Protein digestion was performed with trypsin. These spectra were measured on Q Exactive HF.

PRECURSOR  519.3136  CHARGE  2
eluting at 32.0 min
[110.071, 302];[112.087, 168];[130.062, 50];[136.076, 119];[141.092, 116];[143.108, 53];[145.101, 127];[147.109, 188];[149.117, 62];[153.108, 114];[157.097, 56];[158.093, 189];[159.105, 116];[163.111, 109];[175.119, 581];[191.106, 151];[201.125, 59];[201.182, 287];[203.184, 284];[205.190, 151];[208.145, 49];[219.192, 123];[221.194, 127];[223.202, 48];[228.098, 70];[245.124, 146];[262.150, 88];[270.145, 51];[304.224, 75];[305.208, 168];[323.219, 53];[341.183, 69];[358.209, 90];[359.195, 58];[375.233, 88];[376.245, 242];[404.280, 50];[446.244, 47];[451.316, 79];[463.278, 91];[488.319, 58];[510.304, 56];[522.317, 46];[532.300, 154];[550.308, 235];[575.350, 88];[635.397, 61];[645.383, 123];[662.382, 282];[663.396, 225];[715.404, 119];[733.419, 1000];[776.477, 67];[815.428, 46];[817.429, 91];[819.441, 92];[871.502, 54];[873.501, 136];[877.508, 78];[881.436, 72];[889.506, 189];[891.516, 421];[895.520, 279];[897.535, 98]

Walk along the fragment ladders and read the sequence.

The 2+ precursor at m/z 519.3136 corresponds to a neutral mass of 1036.613 Da.

y-ion series, C-terminus onward, starting at 19.018 (water plus a proton):
y1 175.119: +156.101 = R
y2 262.150: +87.031 = S
y3 375.233: +113.083 = L/I
y4 488.319: +113.086 = L/I
y5 575.350: +87.031 = S
y6 662.382: +87.032 = S
Whole peptide (MH+) minus the last y ion: 375.24 = A with the terminal +304.21

b ions: N-terminus first, starting mass one proton (1.007):
b1 376.245: +375.238 = A with the terminal +304.21
b2 463.278: +87.033 = S
b3 550.308: +87.030 = S
b4 663.396: +113.088 = L/I
b5 776.477: +113.081 = L/I
The last b ion falls 243.13 short of MH+ minus water, which corresponds to possibly R + S

We match the spectrum to (+304.21)-ASSLLSR, calculated mass 1036.618 Da. The mass differences alone cannot distinguish L from I.

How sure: 98%
Peak annotations: 175.119: y(1); 262.150: y(2); 375.233: y(3); 488.319: y(4); 575.350: y(5); 662.382: y(6); 376.245: b(1); 463.278: b(2); 550.308: b(3); 663.396: b(4); 776.477: b(5); 158.093: y(1)-NH3; 245.124: y(2)-NH3; 358.209: y(3)-NH3; 532.300: b(3)-H2O; 645.383: b(4)-H2O; 522.317: a(3); 635.397: a(4); 510.304: precursor-H2O 2+; 112.087: immonium R-NH3